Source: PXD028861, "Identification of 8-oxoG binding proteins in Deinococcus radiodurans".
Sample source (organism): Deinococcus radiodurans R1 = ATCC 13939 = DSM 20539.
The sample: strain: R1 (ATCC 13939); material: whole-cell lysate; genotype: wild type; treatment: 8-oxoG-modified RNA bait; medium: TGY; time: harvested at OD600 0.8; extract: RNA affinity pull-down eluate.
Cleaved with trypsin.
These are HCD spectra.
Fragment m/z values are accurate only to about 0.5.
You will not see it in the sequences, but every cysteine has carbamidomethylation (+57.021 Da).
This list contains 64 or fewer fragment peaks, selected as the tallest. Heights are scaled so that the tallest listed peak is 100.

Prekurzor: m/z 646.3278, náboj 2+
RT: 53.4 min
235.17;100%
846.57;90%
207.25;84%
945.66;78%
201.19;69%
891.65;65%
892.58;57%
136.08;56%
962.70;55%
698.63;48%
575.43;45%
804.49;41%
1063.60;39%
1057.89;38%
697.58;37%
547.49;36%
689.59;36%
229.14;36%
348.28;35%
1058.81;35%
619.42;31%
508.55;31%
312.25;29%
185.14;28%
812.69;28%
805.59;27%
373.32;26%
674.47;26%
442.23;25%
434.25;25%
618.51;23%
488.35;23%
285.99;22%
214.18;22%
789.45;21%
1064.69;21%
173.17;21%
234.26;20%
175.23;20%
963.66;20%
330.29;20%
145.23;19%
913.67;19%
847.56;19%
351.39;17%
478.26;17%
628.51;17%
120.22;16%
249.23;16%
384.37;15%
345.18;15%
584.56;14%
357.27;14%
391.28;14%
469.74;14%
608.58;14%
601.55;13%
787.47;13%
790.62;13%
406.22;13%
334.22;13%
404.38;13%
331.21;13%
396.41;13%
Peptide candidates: {"DLTASDAALSTAR": "secure, 99%"}
Molecular formula: C52H90N16O22; Intensity explained: 37%; Protein match: Nuclease SbcCD subunit C (sbcC, Q9RT44); Residues: 701-713; Organism: Deinococcus radiodurans; Neutral mass: 1290.641 Da; Residues whose order the peaks leave open: D1-L2, T11-A12
Identified fragments:
175.23: y1
201.19: a2
229.14: b2
312.25: b3-18
330.29: b3
373.32: a4
434.25: y4
488.35: b5
547.49: y5
618.51: y6
674.47: b7
689.59: y7
804.49: y8
805.59: y8+i
891.65: y9
945.66: b10
962.70: y10
963.66: y10+i
1063.60: y11
1064.69: y11+i